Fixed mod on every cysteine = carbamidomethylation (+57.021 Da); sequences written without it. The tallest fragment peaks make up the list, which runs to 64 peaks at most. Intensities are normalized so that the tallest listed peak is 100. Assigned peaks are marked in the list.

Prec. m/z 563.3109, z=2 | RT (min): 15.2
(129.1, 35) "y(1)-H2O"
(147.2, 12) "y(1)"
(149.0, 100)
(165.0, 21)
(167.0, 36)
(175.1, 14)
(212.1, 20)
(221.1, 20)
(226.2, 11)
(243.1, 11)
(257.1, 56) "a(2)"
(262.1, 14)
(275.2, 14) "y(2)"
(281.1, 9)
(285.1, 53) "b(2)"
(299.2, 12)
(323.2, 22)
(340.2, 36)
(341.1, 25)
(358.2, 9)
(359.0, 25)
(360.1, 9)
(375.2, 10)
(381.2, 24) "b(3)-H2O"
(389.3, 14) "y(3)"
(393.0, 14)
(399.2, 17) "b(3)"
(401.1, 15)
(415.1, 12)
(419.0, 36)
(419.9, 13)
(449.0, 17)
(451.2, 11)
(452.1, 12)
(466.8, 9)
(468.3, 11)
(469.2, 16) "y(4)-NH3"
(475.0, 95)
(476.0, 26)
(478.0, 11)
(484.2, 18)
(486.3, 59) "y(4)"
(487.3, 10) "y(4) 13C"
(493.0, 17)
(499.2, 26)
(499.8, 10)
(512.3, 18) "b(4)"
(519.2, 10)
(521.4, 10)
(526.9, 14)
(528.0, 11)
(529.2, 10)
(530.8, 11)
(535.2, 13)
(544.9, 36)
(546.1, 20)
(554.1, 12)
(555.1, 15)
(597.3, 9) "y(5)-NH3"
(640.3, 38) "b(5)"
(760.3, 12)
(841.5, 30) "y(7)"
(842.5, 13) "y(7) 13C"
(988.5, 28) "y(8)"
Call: HFNIQPNKK
Confidence: firm
Precursor mass error: -1.6 ppm
Matched intensity: 32%
Bond coverage: 8 of 8
Termini: one end was not made by the enzyme
Residues the ladder does not order: none

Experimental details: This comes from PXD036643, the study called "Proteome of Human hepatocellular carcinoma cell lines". The sample originates from Homo sapiens. Conditions of this sample: run type: fraction series; strain: HCCLM3; material: cultured cells; health: hepatocellular carcinoma; medium: DMEM with 10% fetal bovine serum; extract: whole-cell lysate tryptic peptides, high-pH reversed-phase fractionated; fraction: 5. Proteolysis was carried out with trypsin. These are HCD spectra acquired on Q Exactive HF. Fragment masses are of low resolution, good to about 0.5 m/z.